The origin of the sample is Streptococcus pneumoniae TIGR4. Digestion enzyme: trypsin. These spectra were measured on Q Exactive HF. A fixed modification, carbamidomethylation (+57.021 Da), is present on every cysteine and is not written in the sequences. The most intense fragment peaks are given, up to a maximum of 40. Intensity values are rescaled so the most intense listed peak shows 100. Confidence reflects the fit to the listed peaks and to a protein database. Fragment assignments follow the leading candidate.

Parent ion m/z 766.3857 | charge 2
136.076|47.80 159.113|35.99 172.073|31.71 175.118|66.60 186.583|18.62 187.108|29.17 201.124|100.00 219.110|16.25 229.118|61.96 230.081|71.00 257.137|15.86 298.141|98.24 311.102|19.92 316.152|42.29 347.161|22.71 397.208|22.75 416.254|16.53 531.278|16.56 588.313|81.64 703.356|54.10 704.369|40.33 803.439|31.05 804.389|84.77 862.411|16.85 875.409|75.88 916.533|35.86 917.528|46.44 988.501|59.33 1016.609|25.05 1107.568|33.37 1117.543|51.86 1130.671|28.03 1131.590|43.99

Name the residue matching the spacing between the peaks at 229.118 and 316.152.
Between the peaks lies a gap of 87.034, matching serine (S), for which the residue mass is 87.032.

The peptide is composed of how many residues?
It contains 15 residues.

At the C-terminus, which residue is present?
Arginine [R].

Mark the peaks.
175.118 -> y1, 347.161 -> y3, 588.313 -> y6, 804.389 -> y8, 875.409 -> y9, 988.501 -> y10, 1117.543 -> y11, 229.118 -> b2, 316.152 -> b3, 298.141 -> b3-18, 397.208 -> b4-18, 201.124 -> a2, 159.113 -> SV-28 internal, 187.108 -> SV internal

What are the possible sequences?
#1 DLSVELATDAGIGDR (99%)

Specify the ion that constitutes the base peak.
m/z 201.124 represents a2, namely the first 2 residues (DL), charge 1+, minus CO.

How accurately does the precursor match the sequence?
+2.8 ppm, based on a calculated m/z of 766.3836.

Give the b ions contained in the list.
b2 and b3.

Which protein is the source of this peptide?
P-type Ca(2+) transporter (SP_1551, A0A0H2UQU8), residues 200 to 214.